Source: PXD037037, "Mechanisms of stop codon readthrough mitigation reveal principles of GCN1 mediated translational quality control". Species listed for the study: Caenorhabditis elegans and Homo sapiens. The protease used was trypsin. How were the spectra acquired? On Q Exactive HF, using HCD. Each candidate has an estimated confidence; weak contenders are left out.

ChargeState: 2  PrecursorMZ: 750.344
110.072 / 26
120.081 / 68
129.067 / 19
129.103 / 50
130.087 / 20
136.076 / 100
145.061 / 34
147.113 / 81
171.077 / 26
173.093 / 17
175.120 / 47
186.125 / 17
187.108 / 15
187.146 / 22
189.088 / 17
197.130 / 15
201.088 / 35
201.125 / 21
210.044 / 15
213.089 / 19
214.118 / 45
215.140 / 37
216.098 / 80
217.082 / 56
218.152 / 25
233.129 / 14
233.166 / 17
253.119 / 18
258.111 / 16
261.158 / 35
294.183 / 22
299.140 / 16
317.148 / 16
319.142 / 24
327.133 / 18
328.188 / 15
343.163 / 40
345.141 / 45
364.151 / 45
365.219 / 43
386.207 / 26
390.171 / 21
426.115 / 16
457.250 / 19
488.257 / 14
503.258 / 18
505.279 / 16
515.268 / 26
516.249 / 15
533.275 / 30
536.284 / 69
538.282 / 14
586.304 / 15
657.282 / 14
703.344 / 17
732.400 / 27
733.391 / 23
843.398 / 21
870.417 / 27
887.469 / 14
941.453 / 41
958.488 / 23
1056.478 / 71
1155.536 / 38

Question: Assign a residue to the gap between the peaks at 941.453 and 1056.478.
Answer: Gap 115.025: aspartate (D), residue mass 115.027.

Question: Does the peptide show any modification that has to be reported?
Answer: Nope.

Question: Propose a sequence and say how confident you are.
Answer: SGAEVDAGRPGSYYA
ID confidence: confident, 99%

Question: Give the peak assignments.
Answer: 136.076 -> immonium Y, 216.098 -> b3, 1056.478 -> y10, 345.141 -> b4, 941.453 -> y9, 343.163 -> internal VDAG, 1155.536 -> y11, 145.061 -> b2, 870.417 -> y8, 843.398 -> b9, 327.133 -> b4-18, 253.119 -> y2, 258.111 -> internal GAE, 317.148 -> a4, 657.282 -> y6

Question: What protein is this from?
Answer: Medium-chain specific acyl-CoA dehydrogenase, mitochondrial (acdh-7, Q22781, Caenorhabditis elegans), residues 327 to 341.

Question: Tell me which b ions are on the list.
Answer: b2, b3, b4 and b9.

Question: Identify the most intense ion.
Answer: At m/z 136.076: immonium Y, corresponding to the immonium ion of tyrosine.